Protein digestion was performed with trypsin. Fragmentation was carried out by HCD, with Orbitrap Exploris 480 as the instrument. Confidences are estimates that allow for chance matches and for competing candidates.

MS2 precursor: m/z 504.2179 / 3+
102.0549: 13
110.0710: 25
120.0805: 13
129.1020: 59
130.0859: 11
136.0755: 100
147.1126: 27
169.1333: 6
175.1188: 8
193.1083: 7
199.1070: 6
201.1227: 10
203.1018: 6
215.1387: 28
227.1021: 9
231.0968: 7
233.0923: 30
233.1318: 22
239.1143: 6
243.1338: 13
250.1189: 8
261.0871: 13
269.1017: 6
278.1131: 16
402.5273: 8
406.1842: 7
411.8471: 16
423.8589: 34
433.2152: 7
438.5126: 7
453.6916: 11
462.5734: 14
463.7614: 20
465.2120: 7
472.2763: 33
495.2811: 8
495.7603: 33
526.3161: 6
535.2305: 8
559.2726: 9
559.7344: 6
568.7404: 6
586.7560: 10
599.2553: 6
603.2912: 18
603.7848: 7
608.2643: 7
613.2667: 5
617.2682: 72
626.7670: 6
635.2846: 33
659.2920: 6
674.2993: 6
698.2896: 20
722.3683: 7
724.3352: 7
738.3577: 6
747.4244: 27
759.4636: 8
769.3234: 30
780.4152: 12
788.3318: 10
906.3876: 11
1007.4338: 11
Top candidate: YNPETHAYEC[Carbamidomethyl]AR
Conf.: very strong
Mods: carbamidomethylation on C10; Error: +0.8 ppm; Backbone bonds with an ion: 10 of 11; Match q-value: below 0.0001; Precursor neutral mass: 1509.632 Da
Interpreted peaks:
102.0549 → imm E
110.0710 → imm H
136.0755 → imm Y
175.1188 → y(1)
250.1189 → a(2)
261.0871 → b(2)-17
278.1131 → b(2)
406.1842 → y(3)
411.8471 → y(10)(3+)
453.6916 → y(7)(2+)
535.2305 → y(4)
559.7344 → y(9)-18(2+)
568.7404 → y(9)(2+)
608.2643 → y(10)-18(2+)
617.2682 → y(10)(2+)
674.2993 → y(11)(2+)
698.2896 → y(5)
769.3234 → y(6)
906.3876 → y(7)
1007.4338 → y(8)